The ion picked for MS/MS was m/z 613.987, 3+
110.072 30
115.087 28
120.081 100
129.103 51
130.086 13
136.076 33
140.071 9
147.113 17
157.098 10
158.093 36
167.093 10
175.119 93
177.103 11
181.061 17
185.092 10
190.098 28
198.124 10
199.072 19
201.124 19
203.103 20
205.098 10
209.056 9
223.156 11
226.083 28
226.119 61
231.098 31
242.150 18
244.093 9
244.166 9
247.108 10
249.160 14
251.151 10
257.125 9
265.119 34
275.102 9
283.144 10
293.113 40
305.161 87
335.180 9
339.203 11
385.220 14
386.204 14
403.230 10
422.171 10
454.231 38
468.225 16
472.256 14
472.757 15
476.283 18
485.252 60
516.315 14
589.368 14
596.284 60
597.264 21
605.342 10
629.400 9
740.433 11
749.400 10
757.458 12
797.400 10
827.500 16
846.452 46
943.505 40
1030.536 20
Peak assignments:
m/z 129.103: y1-H2O
m/z 130.086: y1-NH3
m/z 147.113: y1
m/z 226.083: b2-H2O
m/z 244.093: b2
m/z 472.256: y9²⁺
m/z 472.757: y9²⁺ isotope
m/z 476.283: y5
m/z 589.368: y6
m/z 749.400: y7
m/z 846.452: y8
m/z 943.505: y9
m/z 1030.536: y10
First choice: ENPQLDISPPC[Carbamidomethyl]LGGSKK
Est. probability: 0.90
Formula: C78H130N22O27S | Calculated mass: 1838.9196 Da | Bonds covered: 8 of 16 | From protein: BolA-like protein 1 (Bola1, Q9D8S9) | Species: Mus musculus | Measured neutral mass: 1838.939 Da | Order not fixed by the main ion series: E1-N2, P3-I7, G13-K16

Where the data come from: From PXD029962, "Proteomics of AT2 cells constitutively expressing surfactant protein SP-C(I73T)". The sample material stems from Mus musculus. AT2 cells isolated, proteins extracted by MPLEx, reduced, alkylated, trypsin digested, C18 desalted; nanoLC (70 cm C18) on Q Exactive HF-X, data-dependent HCD, label-free. The sample: strain: C57BL/6J; material: isolated lung alveolar type 2 cells; genotype: Sftpc I73T knock-in (I73T/CreERT). The enzyme used for digestion was trypsin. Fragmentation was done with HCD.